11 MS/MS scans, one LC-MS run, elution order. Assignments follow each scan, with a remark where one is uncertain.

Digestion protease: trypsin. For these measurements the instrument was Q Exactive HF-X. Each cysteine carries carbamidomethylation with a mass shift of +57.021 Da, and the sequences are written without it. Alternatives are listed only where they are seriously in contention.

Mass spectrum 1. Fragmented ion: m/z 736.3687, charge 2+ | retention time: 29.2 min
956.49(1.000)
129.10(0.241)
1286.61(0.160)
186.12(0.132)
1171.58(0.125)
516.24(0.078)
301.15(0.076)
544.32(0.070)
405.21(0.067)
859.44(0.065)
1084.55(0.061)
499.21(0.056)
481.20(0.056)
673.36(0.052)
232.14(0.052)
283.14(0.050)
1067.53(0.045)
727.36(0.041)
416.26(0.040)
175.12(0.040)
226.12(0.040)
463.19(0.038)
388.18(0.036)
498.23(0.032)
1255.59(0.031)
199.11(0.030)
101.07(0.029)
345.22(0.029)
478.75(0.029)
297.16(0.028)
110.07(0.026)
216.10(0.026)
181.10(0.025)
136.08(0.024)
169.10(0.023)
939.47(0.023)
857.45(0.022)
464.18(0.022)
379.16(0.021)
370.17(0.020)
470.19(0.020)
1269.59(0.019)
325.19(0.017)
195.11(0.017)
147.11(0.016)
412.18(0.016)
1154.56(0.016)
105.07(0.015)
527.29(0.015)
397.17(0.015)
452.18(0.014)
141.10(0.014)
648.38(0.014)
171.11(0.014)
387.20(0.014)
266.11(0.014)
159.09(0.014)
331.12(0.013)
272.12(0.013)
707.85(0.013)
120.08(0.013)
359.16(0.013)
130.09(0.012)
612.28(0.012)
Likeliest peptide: GKDSQPWEQALGR
Probability: 0.99
Intensity explained: 75%
Backbone bonds with an ion: 12 of 12
Peak labels: 101.07 is immonium Q, 159.09 is immonium W, 169.10 is b2-NH3, 171.11 is int(LG), 175.12 is y1, 186.12 is b2, 216.10 is int(SQ), 226.12 is int(QP), 232.14 is y2, 283.14 is b3-H2O, 301.15 is b3, 331.12 is int(DSQ), 345.22 is y3, 370.17 is b4-H2O, 388.18 is b4, 416.26 is y4, 478.75 is y8++, 498.23 is b5-H2O, 499.21 is b5-NH3, 516.24 is b5, 527.29 is y5-NH3, 544.32 is y5, 612.28 is int(PWEQA), 673.36 is y6, 707.85 is y12++, 727.36 is parent-H2O++, 859.44 is y7, 939.47 is y8-NH3, 956.49 is y8, 1067.53 is y9-NH3, 1084.55 is y9, 1154.56 is y10-NH3, 1171.58 is y10, 1269.59 is y11-NH3, 1286.61 is y11

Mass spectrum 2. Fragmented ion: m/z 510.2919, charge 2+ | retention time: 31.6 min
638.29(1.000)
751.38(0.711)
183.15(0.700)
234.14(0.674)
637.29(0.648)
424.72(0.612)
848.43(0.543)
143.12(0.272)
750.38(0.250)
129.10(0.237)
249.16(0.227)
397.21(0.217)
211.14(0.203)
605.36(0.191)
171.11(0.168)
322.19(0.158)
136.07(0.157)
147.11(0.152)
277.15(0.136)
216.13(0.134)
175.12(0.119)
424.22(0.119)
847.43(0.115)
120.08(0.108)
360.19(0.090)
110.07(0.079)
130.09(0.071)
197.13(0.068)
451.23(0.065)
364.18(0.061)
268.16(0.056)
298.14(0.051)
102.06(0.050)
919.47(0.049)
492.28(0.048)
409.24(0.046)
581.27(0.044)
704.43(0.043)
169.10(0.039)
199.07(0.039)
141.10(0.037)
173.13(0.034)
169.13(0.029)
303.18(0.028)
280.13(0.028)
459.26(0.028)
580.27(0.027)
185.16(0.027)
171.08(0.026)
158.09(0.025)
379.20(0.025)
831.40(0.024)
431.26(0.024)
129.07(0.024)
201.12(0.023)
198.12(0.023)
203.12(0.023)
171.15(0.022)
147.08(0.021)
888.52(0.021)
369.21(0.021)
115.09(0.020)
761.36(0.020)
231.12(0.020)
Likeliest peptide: ESVVPVYVK
Probability: 0.90
Intensity explained: 14%
Backbone bonds with an ion: 4 of 8
Peak labels: 102.06 is a1, 129.10 is y1-H2O, 130.09 is y1-NH3, 136.07 is immonium Y, 147.11 is y1, 199.07 is b2-H2O, 298.14 is b3-H2O, 303.18 is y5++, 397.21 is b4-H2O, 409.24 is y3, 605.36 is y5, 704.43 is y6
Looks chimeric with: VAPLGEEFR/2 at m/z 509.27, with 171.11 is b2, 175.12 is y1, 268.16 is b3, 322.19 is y2, 451.23 is y3, 580.27 is y4, 637.29 is y5, 750.38 is y6, 847.43 is y7

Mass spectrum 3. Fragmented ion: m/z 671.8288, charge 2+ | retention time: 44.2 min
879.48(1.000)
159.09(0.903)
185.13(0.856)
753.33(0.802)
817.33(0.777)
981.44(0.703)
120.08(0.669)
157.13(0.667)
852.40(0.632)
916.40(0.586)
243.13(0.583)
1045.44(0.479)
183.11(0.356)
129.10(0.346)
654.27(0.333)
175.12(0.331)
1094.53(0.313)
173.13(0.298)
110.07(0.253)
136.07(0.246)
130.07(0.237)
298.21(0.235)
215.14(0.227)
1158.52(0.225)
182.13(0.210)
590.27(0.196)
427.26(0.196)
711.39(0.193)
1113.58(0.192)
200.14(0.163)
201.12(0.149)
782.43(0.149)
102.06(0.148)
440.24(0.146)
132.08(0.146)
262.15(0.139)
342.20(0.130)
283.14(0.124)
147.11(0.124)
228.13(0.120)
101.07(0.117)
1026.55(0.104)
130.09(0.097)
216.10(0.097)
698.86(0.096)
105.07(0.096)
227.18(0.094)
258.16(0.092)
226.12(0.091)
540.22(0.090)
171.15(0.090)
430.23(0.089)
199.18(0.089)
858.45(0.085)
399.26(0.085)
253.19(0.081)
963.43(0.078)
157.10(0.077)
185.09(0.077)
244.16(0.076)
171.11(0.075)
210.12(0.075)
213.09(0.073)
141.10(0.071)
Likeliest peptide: ALLEVYNM[+15.9949]MSR
Probability: 0.50
Other candidates: ALLEVYNMM[+15.9949]SR (confidence 0.50)
The fragments leave the site open.
Peak labels (top candidate): 102.06 is immonium E, 136.07 is immonium Y, 157.13 is a2, 175.12 is y1, 185.13 is b2, 262.15 is y2, 298.21 is b3, 342.20 is int(LEV), 399.26 is a4, 427.26 is b4, 540.22 is y4, 590.27 is y5-CH4SO, 654.27 is y5, 753.33 is y6-CH4SO, 817.33 is y6, 852.40 is y7-CH4SO, 916.40 is y7, 981.44 is y8-CH4SO, 1045.44 is y8, 1094.53 is y9-CH4SO, 1158.52 is y9
Looks chimeric with: VGLNFSPGQSFPASQAHLR/3 at m/z 671.68, with 157.10 is b2, 711.39 is y6, 782.43 is y7, 879.48 is y8, 1026.55 is y9, 1113.58 is y10

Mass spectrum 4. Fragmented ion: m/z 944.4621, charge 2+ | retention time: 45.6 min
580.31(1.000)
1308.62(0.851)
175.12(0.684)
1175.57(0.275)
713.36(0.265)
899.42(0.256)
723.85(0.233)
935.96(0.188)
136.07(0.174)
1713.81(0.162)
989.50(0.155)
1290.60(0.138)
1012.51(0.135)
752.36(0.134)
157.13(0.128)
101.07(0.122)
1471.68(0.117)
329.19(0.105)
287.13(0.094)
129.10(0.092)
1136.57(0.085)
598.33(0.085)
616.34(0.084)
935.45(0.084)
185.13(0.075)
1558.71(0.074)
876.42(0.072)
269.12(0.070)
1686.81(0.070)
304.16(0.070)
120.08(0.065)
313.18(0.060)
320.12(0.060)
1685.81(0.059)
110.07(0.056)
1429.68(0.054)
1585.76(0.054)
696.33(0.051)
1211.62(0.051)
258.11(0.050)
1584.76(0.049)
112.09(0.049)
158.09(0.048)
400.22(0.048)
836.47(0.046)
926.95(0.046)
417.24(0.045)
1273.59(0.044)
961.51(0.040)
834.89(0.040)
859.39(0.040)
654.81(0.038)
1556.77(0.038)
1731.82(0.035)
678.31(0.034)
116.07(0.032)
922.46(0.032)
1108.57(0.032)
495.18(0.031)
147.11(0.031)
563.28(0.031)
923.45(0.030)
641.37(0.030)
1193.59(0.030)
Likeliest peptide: ALQERDYIFGDYIER
Probability: 0.99
Intensity explained: 89%
Backbone bonds with an ion: 13 of 14
Peak labels: 101.07 is immonium Q, 112.09 is immonium R-NH3, 120.08 is immonium F, 136.07 is immonium Y, 157.13 is a2, 158.09 is y1-NH3, 175.12 is y1, 185.13 is b2, 258.11 is int(QE), 287.13 is y2-NH3, 304.16 is y2, 313.18 is b3, 320.12 is int(FGD), 400.22 is y3-NH3, 417.24 is y3, 563.28 is y4-NH3, 580.31 is y4, 598.33 is b5, 654.81 is b11++, 678.31 is y5-NH3, 696.33 is b6-NH3, 713.36 is b6, 723.85 is y11++, 752.36 is y6, 859.39 is b7-NH3, 876.42 is b7, 899.42 is y7, 935.45 is parent-H2O++, 935.96 is parent-NH3++, 961.51 is a8, 989.50 is b8, 1012.51 is y8, 1108.57 is a9, 1136.57 is b9, 1175.57 is y9, 1193.59 is b10, 1290.60 is y10, 1308.62 is b11, 1429.68 is y11-NH3, 1471.68 is b12, 1556.77 is a13, 1558.71 is y12-NH3, 1584.76 is b13, 1585.76 is b13 13C, 1685.81 is a14, 1686.81 is a14 13C, 1713.81 is b14

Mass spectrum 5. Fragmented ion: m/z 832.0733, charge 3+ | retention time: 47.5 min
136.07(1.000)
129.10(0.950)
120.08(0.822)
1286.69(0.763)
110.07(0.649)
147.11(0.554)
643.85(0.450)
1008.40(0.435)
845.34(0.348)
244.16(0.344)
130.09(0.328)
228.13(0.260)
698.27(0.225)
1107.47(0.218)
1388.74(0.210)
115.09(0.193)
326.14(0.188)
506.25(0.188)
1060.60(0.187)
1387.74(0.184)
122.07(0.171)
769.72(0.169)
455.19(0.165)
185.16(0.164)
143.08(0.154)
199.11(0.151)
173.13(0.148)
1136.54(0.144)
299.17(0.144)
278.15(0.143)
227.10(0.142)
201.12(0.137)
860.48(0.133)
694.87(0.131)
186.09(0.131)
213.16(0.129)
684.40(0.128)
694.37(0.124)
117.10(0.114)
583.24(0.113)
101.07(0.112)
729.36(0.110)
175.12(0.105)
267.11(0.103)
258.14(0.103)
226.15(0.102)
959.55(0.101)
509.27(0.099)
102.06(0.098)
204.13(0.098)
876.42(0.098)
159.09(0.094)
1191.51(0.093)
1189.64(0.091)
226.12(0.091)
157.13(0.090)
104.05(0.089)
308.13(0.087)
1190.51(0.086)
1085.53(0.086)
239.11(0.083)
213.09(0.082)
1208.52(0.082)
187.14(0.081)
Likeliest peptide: STHEQDFYVTPETVVRVPMMK
Probability: 0.99
Intensity explained: 74%
Backbone bonds with an ion: 15 of 20
Peak labels: 101.07 is immonium Q, 102.06 is immonium E, 104.05 is immonium M, 110.07 is immonium H, 120.08 is immonium F, 129.10 is y1-H2O, 130.09 is y1-NH3, 136.07 is immonium Y, 147.11 is y1, 173.13 is int(VT-CO), 199.11 is int(TP), 201.12 is int(VT), 227.10 is int(PE), 239.11 is int(TH), 267.11 is int(HE), 278.15 is y2, 308.13 is b3-H2O, 326.14 is b3, 455.19 is b4, 506.25 is y4, 583.24 is b5, 643.85 is y11++, 694.37 is y12++, 694.87 is y12++ 13C, 698.27 is b6, 845.34 is b7, 860.48 is y7, 959.55 is y8, 1008.40 is b8, 1060.60 is y9, 1107.47 is b9, 1189.64 is y10, 1190.51 is b10-H2O, 1191.51 is b10-H2O 13C, 1208.52 is b10, 1286.69 is y11, 1387.74 is y12, 1388.74 is y12 13C

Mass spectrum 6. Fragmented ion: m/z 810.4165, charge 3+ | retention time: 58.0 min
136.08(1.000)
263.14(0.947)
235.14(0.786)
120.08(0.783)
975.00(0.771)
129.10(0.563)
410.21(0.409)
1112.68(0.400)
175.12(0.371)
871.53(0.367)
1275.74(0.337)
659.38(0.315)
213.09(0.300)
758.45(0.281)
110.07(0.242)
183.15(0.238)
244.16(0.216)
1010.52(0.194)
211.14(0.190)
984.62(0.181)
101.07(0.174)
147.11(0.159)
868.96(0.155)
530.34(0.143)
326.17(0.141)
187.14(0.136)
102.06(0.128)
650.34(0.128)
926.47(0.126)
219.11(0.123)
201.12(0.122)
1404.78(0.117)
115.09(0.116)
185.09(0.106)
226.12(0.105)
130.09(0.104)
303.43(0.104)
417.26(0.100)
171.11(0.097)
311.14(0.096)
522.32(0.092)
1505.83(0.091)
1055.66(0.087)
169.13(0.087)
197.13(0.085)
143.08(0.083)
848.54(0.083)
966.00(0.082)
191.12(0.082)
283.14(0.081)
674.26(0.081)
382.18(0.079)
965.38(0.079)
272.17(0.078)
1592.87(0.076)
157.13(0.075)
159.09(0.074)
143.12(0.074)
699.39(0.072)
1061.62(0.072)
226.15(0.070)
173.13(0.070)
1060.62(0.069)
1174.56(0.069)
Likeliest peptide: VYFAPDGSSTEYGAILVEINKR
Probability: 0.99
Intensity explained: 69%
Backbone bonds with an ion: 18 of 21
Peak labels: 102.06 is immonium E, 120.08 is immonium F, 136.08 is immonium Y, 175.12 is y1, 185.09 is int(PD-CO), 191.12 is int(FA-CO), 213.09 is int(PD), 219.11 is int(FA), 235.14 is a2, 263.14 is b2, 283.14 is int(YF-CO), 311.14 is int(YF), 382.18 is int(YFA), 410.21 is b3, 417.26 is y3, 530.34 is y4, 659.38 is y5, 758.45 is y6, 868.96 is y16++, 871.53 is y7, 926.47 is y17++, 966.00 is y18-H2O++, 975.00 is y18++, 984.62 is y8, 1010.52 is y19++, 1055.66 is y9, 1112.68 is y10, 1275.74 is y11, 1404.78 is y12, 1505.83 is y13, 1592.87 is y14

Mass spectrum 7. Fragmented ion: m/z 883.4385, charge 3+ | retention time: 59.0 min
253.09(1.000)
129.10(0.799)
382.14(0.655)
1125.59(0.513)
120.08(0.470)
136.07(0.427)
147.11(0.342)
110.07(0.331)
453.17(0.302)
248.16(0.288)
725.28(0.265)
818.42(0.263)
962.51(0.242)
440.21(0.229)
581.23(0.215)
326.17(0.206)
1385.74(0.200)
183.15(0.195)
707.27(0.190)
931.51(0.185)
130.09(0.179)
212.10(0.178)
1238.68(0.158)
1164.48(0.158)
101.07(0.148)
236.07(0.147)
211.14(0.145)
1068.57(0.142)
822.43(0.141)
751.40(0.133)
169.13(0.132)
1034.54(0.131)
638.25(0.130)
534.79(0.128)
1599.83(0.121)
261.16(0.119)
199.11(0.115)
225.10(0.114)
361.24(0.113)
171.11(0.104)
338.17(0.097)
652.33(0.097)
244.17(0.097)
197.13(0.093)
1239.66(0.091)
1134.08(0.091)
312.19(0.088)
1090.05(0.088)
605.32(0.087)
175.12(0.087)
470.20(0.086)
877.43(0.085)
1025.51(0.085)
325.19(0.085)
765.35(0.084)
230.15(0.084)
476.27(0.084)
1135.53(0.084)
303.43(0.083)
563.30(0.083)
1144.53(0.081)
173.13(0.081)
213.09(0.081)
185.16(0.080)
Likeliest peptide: DHEAQGSPNIDVFLGHINVEDITK
Probability: 0.99
Intensity explained: 75%
Backbone bonds with an ion: 19 of 23
Peak labels: 101.07 is immonium Q, 110.07 is immonium H, 120.08 is immonium F, 129.10 is y1-H2O, 130.09 is y1-NH3, 147.11 is y1, 171.11 is int(LG), 212.10 is int(PN), 225.10 is a2, 230.15 is y2-H2O, 248.16 is y2, 253.09 is b2, 325.19 is int(PNI), 361.24 is y3, 382.14 is b3, 440.21 is int(PNID), 453.17 is b4, 476.27 is y4, 534.79 is y9++, 563.30 is y10++, 581.23 is b5, 605.32 is y5, 638.25 is b6, 707.27 is b7-H2O, 725.28 is b7, 818.42 is y7, 877.43 is parent-H2O+++, 931.51 is y8, 962.51 is y17++, 1034.54 is y19++, 1068.57 is y9, 1090.05 is y20-NH3++, 1125.59 is y10, 1134.08 is y21++, 1135.53 is b21-H2O++, 1144.53 is b21++, 1164.48 is b11, 1238.68 is y11, 1385.74 is y12, 1599.83 is y14

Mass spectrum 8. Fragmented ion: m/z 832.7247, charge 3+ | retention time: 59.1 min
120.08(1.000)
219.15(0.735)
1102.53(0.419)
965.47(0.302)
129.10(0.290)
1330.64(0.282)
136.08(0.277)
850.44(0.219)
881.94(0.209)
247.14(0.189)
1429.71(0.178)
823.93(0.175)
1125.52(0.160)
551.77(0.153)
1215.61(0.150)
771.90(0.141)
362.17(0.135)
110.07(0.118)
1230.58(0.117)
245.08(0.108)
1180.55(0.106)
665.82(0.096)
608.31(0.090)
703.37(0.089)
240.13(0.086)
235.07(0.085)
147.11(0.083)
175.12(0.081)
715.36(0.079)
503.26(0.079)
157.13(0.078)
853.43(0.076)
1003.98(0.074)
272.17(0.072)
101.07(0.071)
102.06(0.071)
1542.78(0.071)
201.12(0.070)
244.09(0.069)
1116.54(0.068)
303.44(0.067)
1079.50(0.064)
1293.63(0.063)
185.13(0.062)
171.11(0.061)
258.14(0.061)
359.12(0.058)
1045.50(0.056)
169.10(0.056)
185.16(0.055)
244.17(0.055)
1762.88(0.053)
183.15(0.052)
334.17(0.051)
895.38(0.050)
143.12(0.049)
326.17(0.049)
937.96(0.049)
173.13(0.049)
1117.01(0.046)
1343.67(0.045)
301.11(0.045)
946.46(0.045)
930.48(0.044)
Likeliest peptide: FVDENEGYLVDIHDFSLGSSPR
Probability: 0.99
Intensity explained: 77%
Backbone bonds with an ion: 16 of 21
Peak labels: 102.06 is immonium E, 110.07 is immonium H, 120.08 is immonium F, 136.08 is immonium Y, 143.12 is int(LG-CO), 171.11 is int(LG), 173.13 is int(SL-CO), 175.12 is y1, 201.12 is int(SL), 219.15 is a2, 240.13 is int(SLG-H2O), 244.09 is int(EN), 245.08 is int(DE), 247.14 is b2, 258.14 is int(SLG), 272.17 is y2, 301.11 is int(NEG), 334.17 is a3, 359.12 is int(DEN), 362.17 is b3, 503.26 is y5, 551.77 is y10++, 608.31 is y11++, 665.82 is y12++, 703.37 is y7, 715.36 is y13++, 771.90 is y14++, 850.44 is y8, 853.43 is y15++, 881.94 is y16++, 946.46 is y17++, 965.47 is y9, 1102.53 is y10, 1117.01 is y20-NH3++, 1125.52 is y20++, 1215.61 is y11, 1330.64 is y12, 1429.71 is y13, 1542.78 is y14, 1762.88 is y16

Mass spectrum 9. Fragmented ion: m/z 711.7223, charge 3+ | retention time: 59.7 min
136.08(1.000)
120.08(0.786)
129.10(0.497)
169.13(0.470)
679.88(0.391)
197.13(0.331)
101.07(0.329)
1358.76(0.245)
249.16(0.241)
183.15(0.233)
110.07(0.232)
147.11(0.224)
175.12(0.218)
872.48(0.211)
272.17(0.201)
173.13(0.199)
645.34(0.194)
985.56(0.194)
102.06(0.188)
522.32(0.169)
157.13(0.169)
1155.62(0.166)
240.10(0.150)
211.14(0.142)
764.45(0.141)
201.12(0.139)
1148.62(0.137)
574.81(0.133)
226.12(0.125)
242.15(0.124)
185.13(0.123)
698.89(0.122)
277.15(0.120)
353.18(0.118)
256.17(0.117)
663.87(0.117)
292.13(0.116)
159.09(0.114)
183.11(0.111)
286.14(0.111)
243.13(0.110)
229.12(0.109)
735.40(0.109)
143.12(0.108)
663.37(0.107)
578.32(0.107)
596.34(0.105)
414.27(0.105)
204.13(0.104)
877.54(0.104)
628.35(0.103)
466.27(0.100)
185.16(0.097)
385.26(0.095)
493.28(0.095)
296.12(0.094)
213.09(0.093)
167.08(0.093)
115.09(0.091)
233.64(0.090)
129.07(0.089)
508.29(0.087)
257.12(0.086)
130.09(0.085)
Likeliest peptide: LYQQLEPLYLNLHAYVR
Probability: 0.99
Intensity explained: 36%
Backbone bonds with an ion: 8 of 16
Peak labels: 101.07 is immonium Q, 102.06 is immonium E, 110.07 is immonium H, 136.08 is immonium Y, 175.12 is y1, 249.16 is a2, 277.15 is b2, 493.28 is y8++, 508.29 is y4, 574.81 is y9++, 628.35 is b5-H2O, 645.34 is y5, 679.88 is y11++, 735.40 is y12-H2O++, 872.48 is y7, 985.56 is y8, 1358.76 is y11

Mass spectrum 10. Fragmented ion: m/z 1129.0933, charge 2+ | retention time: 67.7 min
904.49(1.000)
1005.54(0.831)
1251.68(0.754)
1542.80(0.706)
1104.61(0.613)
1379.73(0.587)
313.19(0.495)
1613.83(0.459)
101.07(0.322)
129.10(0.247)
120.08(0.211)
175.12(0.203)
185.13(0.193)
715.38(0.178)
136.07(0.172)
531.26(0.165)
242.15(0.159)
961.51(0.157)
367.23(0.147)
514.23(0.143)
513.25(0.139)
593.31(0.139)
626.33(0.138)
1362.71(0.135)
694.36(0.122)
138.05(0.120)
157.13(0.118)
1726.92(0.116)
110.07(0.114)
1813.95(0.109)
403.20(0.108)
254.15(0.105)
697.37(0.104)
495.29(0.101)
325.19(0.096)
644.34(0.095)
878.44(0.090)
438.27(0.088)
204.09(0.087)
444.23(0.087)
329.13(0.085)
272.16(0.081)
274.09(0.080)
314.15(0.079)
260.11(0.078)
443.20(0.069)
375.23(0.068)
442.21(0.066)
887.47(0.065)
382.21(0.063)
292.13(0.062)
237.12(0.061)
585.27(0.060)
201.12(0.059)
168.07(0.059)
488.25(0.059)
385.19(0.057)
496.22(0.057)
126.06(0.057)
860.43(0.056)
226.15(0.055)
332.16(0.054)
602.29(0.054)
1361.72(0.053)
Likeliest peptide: ALQMSLAYQFVTPLTSMTVR
Probability: 0.99
Intensity explained: 81%
Backbone bonds with an ion: 15 of 19
Peak labels: 101.07 is immonium Q, 120.08 is immonium F, 136.07 is immonium Y, 157.13 is a2, 175.12 is y1, 185.13 is b2, 201.12 is int(SL), 242.15 is int(LQ), 254.15 is int(SLA-H2O), 260.11 is int(QM), 272.16 is int(SLA), 292.13 is int(YQ), 313.19 is b3, 314.15 is int(MSL-H2O), 332.16 is int(MSL), 375.23 is y3, 403.20 is int(MSLA), 444.23 is b4, 513.25 is b5-H2O, 514.23 is b5-NH3, 531.26 is b5, 593.31 is y5, 644.34 is b6, 694.36 is y6, 697.37 is b7-H2O, 715.38 is b7, 860.43 is b8-H2O, 878.44 is b8, 887.47 is y8-NH3, 904.49 is y8, 1005.54 is y9, 1104.61 is y10, 1251.68 is y11, 1361.72 is y12-H2O, 1362.71 is y12-NH3, 1379.73 is y12, 1542.80 is y13, 1613.83 is y14, 1726.92 is y15, 1813.95 is y16

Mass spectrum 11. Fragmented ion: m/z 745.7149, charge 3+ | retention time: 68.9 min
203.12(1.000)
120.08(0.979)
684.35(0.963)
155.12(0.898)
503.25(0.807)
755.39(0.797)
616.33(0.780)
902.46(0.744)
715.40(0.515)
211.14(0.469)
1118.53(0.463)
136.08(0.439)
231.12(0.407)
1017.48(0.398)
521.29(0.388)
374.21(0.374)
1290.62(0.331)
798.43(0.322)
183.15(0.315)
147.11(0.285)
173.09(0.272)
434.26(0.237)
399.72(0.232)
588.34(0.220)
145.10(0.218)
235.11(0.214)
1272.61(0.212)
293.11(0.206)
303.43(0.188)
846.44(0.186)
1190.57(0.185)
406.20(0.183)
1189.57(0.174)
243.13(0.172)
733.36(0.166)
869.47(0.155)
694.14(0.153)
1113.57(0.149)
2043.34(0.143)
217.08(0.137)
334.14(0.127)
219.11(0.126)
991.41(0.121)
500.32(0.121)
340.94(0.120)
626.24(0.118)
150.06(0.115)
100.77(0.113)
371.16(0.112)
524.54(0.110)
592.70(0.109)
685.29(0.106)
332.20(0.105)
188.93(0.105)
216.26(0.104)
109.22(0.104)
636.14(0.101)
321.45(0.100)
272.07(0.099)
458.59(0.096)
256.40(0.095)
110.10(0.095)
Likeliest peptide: VMPLYELVTATDFAYSSTVK
Probability: 0.99
Intensity explained: 74%
Backbone bonds with an ion: 13 of 19
Peak labels: 120.08 is immonium F, 136.08 is immonium Y, 145.10 is int(TA-CO), 147.11 is y1, 173.09 is int(TA), 183.15 is int(PL-CO), 203.12 is a2, 211.14 is int(PL), 217.08 is int(TD), 219.11 is int(FA), 231.12 is b2, 235.11 is int(AY), 243.13 is int(EL), 293.11 is int(YE), 334.14 is int(DFA), 374.21 is int(PLY), 406.20 is int(LYE), 434.26 is y4, 503.25 is int(PLYE), 521.29 is y5, 616.33 is int(PLYEL), 684.35 is y6, 715.40 is int(PLYELV), 733.36 is b6, 755.39 is y7, 846.44 is b7, 902.46 is y8, 1017.48 is y9, 1118.53 is y10, 1189.57 is y11, 1190.57 is y11 13C, 1272.61 is y12-H2O, 1290.62 is y12